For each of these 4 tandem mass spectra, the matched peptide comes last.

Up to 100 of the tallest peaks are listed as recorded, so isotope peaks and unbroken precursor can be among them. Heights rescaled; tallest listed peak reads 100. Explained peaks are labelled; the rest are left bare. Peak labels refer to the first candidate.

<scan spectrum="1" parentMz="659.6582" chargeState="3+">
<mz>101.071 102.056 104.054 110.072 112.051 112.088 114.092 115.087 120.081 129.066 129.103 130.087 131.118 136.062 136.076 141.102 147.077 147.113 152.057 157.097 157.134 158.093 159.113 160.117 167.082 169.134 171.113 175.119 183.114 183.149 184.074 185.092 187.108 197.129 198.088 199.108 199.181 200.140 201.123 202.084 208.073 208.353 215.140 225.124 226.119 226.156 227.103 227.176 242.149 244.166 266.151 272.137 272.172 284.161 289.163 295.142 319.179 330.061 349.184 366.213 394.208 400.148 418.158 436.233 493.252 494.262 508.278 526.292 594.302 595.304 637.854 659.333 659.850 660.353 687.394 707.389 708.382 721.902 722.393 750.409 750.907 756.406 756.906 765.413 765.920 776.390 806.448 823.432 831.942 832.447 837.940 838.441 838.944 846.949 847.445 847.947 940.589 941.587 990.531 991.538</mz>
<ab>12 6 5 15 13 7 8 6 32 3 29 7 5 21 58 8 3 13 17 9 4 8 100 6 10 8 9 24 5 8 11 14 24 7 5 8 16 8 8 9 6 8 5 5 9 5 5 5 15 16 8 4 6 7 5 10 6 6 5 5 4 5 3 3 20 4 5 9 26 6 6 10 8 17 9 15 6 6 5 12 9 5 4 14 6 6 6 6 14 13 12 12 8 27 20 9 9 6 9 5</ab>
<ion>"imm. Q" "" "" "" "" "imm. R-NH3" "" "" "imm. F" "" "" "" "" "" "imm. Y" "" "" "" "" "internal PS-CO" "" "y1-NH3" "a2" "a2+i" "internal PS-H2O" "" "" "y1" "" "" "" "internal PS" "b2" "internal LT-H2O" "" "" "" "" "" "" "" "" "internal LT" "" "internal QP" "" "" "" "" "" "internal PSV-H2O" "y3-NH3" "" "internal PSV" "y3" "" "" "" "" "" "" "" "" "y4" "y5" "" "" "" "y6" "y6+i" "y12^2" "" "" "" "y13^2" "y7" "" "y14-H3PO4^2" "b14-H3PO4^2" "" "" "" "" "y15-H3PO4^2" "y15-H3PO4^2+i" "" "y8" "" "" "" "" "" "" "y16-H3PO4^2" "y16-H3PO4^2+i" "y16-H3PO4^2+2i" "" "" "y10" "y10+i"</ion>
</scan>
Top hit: SVYSS[Phospho]VRQPSVLTGFGGR, 90%; SVYS[Phospho]SVRQPSVLTGFGGR, 10%
Modifications: phosphorylation on S5 | Elemental formula: C83H134N25O29P | Matched intensity: 50% | Protein's organism: Neurospora crassa

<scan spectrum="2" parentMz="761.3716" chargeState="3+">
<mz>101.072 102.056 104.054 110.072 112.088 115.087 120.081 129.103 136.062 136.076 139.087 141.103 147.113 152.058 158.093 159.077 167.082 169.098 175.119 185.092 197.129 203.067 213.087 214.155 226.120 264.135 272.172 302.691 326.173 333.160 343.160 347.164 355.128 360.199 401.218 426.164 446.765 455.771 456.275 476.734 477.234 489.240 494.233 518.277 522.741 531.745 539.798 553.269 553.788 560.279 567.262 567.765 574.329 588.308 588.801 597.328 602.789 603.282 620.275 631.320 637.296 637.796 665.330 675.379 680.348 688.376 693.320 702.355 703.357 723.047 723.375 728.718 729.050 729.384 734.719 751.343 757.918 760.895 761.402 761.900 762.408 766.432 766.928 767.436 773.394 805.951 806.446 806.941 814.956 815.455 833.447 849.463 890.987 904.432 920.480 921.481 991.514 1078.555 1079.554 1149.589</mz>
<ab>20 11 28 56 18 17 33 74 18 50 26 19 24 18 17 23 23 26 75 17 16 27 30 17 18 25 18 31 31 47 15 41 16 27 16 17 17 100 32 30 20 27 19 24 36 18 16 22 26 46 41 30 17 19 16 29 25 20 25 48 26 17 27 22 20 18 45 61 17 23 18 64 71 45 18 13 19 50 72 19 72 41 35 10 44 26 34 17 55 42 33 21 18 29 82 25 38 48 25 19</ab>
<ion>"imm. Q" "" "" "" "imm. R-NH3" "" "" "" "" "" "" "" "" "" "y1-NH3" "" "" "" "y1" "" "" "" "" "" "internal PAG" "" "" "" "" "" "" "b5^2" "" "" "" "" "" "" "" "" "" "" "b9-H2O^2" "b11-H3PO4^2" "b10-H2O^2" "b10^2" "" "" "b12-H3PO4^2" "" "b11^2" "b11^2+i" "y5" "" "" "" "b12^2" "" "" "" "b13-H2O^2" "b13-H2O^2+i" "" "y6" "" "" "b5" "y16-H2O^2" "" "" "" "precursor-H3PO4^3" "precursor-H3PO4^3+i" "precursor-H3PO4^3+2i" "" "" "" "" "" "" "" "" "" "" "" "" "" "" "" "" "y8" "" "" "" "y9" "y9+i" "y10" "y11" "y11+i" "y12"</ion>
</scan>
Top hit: RRS[Phospho]NVPAGSGAASASASTSLAQR, 98%
Modifications: phosphorylation on S3 | Elemental formula: C87H153N34O36P | Matched intensity: 34% | Protein's organism: Neurospora crassa

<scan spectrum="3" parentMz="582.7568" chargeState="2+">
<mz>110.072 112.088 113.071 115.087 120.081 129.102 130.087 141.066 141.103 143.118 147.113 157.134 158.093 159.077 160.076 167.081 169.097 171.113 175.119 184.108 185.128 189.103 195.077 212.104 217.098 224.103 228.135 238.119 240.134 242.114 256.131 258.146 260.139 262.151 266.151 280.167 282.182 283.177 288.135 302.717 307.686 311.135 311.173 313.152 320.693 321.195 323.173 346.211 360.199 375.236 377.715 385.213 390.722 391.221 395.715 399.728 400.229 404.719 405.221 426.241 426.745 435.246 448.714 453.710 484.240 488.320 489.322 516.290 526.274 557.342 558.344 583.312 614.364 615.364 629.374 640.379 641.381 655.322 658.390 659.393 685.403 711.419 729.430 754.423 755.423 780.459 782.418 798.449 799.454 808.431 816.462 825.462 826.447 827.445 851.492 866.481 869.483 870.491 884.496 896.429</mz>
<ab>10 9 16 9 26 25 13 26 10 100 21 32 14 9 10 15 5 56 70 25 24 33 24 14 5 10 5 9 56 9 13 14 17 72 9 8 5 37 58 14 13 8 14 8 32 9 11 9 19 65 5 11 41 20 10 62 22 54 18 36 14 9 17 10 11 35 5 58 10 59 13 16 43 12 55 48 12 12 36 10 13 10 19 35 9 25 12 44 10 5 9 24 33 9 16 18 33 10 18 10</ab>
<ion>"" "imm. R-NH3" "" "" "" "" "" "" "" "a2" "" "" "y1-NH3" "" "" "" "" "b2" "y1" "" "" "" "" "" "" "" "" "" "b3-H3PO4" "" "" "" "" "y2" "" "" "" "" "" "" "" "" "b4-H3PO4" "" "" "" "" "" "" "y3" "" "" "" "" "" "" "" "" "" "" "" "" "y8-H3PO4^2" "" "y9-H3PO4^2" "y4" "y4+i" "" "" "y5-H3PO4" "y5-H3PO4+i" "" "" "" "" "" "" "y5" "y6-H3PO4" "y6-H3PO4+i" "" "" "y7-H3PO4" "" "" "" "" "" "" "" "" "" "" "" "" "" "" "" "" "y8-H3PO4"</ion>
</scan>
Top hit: VAS[Phospho]ATS[Phospho]LLSR, 98%
Modifications: phosphorylation on S3 and phosphorylation on S6 | Elemental formula: C42H79N13O21P2 | Matched intensity: 30% | Protein's organism: Neurospora crassa

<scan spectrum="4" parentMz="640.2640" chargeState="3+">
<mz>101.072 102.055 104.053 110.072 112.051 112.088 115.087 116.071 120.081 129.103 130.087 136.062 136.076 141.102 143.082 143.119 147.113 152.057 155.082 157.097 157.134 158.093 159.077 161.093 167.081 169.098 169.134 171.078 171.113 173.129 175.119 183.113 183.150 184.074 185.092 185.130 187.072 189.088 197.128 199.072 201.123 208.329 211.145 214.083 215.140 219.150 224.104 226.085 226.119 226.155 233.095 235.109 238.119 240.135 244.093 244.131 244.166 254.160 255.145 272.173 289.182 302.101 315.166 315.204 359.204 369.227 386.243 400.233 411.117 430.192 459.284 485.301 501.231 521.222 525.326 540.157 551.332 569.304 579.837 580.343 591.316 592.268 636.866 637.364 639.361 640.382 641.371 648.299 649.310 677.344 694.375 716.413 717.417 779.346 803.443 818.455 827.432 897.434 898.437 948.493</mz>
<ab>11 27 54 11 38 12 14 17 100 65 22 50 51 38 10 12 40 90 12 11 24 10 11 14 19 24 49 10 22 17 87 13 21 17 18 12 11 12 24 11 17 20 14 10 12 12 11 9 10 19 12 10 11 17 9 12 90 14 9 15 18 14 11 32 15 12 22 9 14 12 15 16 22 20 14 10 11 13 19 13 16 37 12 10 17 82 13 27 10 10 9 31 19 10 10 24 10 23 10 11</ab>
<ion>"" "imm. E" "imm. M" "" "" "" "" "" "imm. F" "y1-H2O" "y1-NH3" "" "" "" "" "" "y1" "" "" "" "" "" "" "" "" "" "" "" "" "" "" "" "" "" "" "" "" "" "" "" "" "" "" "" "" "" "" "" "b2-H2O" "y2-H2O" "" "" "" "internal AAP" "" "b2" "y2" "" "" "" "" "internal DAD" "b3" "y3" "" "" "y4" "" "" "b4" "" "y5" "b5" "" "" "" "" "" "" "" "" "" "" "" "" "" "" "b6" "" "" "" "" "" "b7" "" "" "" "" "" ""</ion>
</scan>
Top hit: KDADAFMES[Phospho]DDEVAAPK, 99%
Modifications: phosphorylation on S9 | Elemental formula: C77H120N19O34PS | Matched intensity: 29% | Protein's organism: Neurospora crassa

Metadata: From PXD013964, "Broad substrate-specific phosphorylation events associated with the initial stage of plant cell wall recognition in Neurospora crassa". Biological source: Neurospora crassa. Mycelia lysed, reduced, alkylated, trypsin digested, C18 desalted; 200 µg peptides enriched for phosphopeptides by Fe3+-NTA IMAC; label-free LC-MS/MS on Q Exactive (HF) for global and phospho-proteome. Enzymatic digestion was performed using trypsin.